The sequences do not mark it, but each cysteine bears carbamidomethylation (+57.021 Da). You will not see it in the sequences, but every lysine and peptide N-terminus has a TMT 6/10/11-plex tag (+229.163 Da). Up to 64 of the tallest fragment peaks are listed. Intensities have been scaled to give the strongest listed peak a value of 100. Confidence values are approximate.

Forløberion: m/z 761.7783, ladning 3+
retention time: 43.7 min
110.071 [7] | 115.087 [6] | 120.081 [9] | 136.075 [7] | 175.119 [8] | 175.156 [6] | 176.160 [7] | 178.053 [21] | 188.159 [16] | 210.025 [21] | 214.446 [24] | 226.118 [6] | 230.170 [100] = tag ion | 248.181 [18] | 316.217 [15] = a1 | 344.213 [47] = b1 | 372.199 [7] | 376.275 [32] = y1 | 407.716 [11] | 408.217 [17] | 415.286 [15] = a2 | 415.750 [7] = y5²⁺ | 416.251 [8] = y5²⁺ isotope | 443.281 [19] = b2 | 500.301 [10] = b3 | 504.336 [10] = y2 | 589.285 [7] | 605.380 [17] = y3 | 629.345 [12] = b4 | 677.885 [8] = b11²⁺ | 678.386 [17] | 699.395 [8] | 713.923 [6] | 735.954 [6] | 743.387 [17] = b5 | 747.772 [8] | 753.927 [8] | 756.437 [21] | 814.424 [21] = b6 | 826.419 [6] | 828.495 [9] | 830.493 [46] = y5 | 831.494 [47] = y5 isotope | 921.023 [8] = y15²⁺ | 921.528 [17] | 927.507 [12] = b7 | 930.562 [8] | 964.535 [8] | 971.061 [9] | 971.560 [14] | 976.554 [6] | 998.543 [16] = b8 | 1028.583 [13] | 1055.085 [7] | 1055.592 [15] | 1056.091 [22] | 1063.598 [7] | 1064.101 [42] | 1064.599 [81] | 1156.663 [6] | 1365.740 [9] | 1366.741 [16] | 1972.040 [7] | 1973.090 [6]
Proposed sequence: NVGENALAISRVPQTQK (confident)
Chemical formula: C93[13C]8H173N27[15N]2O30
Bond coverage: 13 of 16
Precursor neutral mass: 2282.313 Da
Residues whose order the peaks leave open: I9-R11, P13-Q14

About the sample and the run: The digestion used trypsin.